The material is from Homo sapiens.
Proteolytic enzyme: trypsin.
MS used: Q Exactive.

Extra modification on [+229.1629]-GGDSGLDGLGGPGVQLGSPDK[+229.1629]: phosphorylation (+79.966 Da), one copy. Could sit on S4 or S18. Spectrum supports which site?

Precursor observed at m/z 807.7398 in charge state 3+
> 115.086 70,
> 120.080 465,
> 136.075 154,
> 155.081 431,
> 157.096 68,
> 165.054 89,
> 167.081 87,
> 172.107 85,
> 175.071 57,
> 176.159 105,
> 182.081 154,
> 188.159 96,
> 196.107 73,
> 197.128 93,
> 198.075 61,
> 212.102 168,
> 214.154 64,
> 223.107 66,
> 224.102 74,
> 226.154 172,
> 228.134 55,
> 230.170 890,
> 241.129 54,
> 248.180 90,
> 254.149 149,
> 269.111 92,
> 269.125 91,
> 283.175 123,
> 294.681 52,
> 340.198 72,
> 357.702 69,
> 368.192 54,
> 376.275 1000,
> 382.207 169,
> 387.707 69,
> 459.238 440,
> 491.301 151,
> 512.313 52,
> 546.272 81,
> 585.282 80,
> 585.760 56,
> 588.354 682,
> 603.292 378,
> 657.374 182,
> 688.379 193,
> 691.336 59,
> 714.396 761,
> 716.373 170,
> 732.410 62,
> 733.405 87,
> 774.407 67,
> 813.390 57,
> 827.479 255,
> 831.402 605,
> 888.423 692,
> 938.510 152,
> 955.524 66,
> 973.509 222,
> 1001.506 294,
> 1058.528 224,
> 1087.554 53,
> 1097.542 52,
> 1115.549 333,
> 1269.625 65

Assigned site S18: [+229.1629]-GGDSGLDGLGGPGVQLGS[+79.9663]PDK[+229.1629]. S18 accounts for b5 at 603.292, b7 at 831.402 and b8 at 888.423, which S4 cannot do.

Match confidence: secure
Fragment annotation: 155.08 is internal-GP; 157.10 is internal-GV; 212.10 is internal-GGP; 228.13 is internal-VQ; 230.17 is cleaved tag; 254.15 is internal-PGV; 269.13 is internal-GGPG; 294.68 is y3 2+; 357.70 is y5-H3PO4 2+; 376.28 is y1; 382.21 is internal-PGVQ; 459.24 is b3; 491.30 is y2; 546.27 is b4; 585.28 is b5-H2O; 588.35 is y3; 603.29 is b5; 657.37 is y4-H3PO4; 688.38 is a6; 714.40 is y5-H3PO4; 716.37 is b6; 813.39 is b7-H2O; 827.48 is y6-H3PO4; 831.40 is b7; 888.42 is b8; 973.51 is a9; 1001.51 is b9; 1058.53 is b10; 1087.55 is a11; 1097.54 is b11-H2O; 1115.55 is b11; 1269.63 is b13